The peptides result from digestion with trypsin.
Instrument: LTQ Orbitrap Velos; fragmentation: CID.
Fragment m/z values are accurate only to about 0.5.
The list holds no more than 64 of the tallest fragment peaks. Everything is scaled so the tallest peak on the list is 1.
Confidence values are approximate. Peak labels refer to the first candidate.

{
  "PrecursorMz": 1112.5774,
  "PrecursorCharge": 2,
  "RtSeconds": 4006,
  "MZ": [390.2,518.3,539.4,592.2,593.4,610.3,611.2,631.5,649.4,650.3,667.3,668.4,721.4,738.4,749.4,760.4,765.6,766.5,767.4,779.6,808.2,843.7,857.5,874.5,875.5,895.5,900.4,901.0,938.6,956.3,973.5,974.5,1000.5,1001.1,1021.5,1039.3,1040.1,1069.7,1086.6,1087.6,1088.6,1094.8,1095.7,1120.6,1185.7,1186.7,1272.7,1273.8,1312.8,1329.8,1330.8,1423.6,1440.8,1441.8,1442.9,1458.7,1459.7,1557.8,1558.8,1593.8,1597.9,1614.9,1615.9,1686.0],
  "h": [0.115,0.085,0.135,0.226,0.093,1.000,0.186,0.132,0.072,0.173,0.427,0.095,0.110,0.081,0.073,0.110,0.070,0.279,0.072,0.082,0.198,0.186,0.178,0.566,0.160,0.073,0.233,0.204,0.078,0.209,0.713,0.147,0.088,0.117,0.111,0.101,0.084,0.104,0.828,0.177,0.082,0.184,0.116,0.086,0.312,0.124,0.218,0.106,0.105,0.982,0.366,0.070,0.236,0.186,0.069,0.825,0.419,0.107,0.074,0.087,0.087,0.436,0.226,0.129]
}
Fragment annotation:
390.2,y3
518.3,y4
631.5,y5
760.4,y6
874.5,y7
973.5,y8
1086.6,y9
1185.7,y10
1272.7,y11
1329.8,y12
1458.7,y13
1557.8,y14
779.6,y14 2+
1614.9,y15
808.2,y15 2+
1686.0,y16
843.7,y16 2+
900.4,y17 2+
1000.5,y19 2+
610.3,b6
667.3,b7
766.5,b8
895.5,b9
1593.8,b16
1069.7,y9-NH3
1312.8,y12-NH3
1440.8,y13-H2O
1597.9,y15-NH3
592.2,b6-H2O
649.4,b7-H2O
650.3,b7-NH3
749.4,b8-NH3
1021.5,b11-H2O
1120.6,b12-H2O
738.4,a8
593.4,b6-H2O isotope
611.2,b6 isotope
668.4,b7 isotope
767.4,b8 isotope
875.5,y7 isotope
974.5,y8 isotope
1087.6,y9 isotope
1186.7,y10 isotope
1273.8,y11 isotope
1330.8,y12 isotope
1459.7,y13 isotope
1558.8,y14 isotope
1615.9,y15 isotope
Possible peptides:
1. (pyro)-QIAENAGVEGSVIVNELKNEK	high, 99%
PTMs: cyclisation to pyroglutamate on the N-terminus; Chemical formula: C95H158N26O35; Theoretical neutral mass: 2223.1383 Da; Precursor mass error: +0.9 ppm; Share of listed intensity explained: 86%; Order not shown by the fragments: Q1-I2, A3-E4, N19-K21